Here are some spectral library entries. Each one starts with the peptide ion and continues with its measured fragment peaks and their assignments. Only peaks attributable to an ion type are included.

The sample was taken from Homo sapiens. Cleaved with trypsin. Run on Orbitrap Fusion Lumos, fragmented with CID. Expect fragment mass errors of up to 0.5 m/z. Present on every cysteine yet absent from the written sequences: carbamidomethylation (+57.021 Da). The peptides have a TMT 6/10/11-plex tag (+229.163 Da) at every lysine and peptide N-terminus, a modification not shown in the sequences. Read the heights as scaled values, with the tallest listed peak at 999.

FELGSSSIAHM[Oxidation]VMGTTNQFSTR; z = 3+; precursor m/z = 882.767
    m/z 630.12 intensiteit 687 <b10++>
    m/z 703.68 intensiteit 999 <b11++>
    m/z 752.77 intensiteit 413 <b12++ or y6>
    m/z 763.71 intensiteit 378 <y13++>
    m/z 799.27 intensiteit 100 <y14++>
    m/z 818.74 intensiteit 408 <b13++>
    m/z 853.42 intensiteit 127 <y7>
    m/z 855.79 intensiteit 440 <y15++>
    m/z 954.53 intensiteit 155 <y8>
    m/z 1011.62 intensiteit 533 <y9>
    m/z 1012.58 intensiteit 333 <y9 13C>
    m/z 1014.74 intensiteit 94 <y19++>
    m/z 1050.59 intensiteit 150 <b8>
    m/z 1121.63 intensiteit 514 <b9>
    m/z 1122.70 intensiteit 403 <b9 13C>
    m/z 1142.66 intensiteit 626 <y10>
    m/z 1143.62 intensiteit 413 <y10 13C>
    m/z 1241.65 intensiteit 388 <y11>
    m/z 1242.66 intensiteit 324 <y11 13C>
    m/z 1388.66 intensiteit 156 <y12>
Conf.: fairly confident
Lower-ranked matches: FELGSSSIAHMVM[Oxidation]GTTNQFSTR - doubtful

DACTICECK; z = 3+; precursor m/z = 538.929
    m/z 268.72 intensiteit 77 <y2++>
    m/z 333.24 intensiteit 75 <y3++>
    m/z 376.36 intensiteit 307 <y1>
    m/z 386.74 intensiteit 346 <b5-H2O++>
    m/z 395.81 intensiteit 346 <b5++>
    m/z 404.29 intensiteit 148 <y4-H2O++>
    m/z 413.25 intensiteit 999 <y4++>
    m/z 475.86 intensiteit 296 <b6++>
    m/z 532.99 intensiteit 121 <prec-H2O+++>
    m/z 620.41 intensiteit 108 <b8++>
    m/z 665.46 intensiteit 336 <y3>
    m/z 677.38 intensiteit 233 <b4>
    m/z 790.47 intensiteit 703 <b5>
    m/z 791.45 intensiteit 79 <b5 13C>
    m/z 825.43 intensiteit 480 <y4>
    m/z 950.53 intensiteit 97 <b6>
Conf.: confident

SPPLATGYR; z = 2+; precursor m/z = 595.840
    m/z 289.18 intensiteit 117 <a1>
    m/z 317.23 intensiteit 425 <b1>
    m/z 389.45 intensiteit 88 <y7++>
    m/z 437.77 intensiteit 236 <y8++>
    m/z 567.23 intensiteit 80 <y5>
    m/z 586.98 intensiteit 619 <prec-H2O++>
    m/z 624.39 intensiteit 98 <b4>
    m/z 695.46 intensiteit 126 <b5>
    m/z 777.44 intensiteit 107 <y7>
    m/z 796.49 intensiteit 108 <b6>
    m/z 853.59 intensiteit 106 <b7>
    m/z 874.60 intensiteit 999 <y8>
    m/z 1016.62 intensiteit 130 <b8>
Conf.: confident

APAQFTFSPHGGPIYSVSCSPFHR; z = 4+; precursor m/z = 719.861
    m/z 423.36 intensiteit 63 <b6++>
    m/z 445.89 intensiteit 89 <y7++>
    m/z 556.33 intensiteit 203 <y4>
    m/z 597.47 intensiteit 165 <b4>
    m/z 600.10 intensiteit 83 <y16+++>
    m/z 643.41 intensiteit 201 <y5>
    m/z 686.11 intensiteit 56 <b11++>
    m/z 744.49 intensiteit 71 <b5>
    m/z 782.27 intensiteit 123 <y14++>
    m/z 803.46 intensiteit 204 <y6>
    m/z 819.77 intensiteit 999 <b14++>
    m/z 851.19 intensiteit 64 <y15++>
    m/z 890.46 intensiteit 453 <y7>
    m/z 891.46 intensiteit 147 <y7 13C>
    m/z 899.70 intensiteit 211 <y16++>
    m/z 900.95 intensiteit 149 <b15++>
    m/z 935.66 intensiteit 611 <b16-H2O++>
    m/z 944.55 intensiteit 197 <b16++>
    m/z 985.26 intensiteit 116 <b17-H2O++>
    m/z 994.06 intensiteit 106 <b17++>
    m/z 1016.66 intensiteit 71 <y18++>
    m/z 1028.76 intensiteit 67 <b18-H2O++>
    m/z 1079.66 intensiteit 65 <b8>
Conf.: confident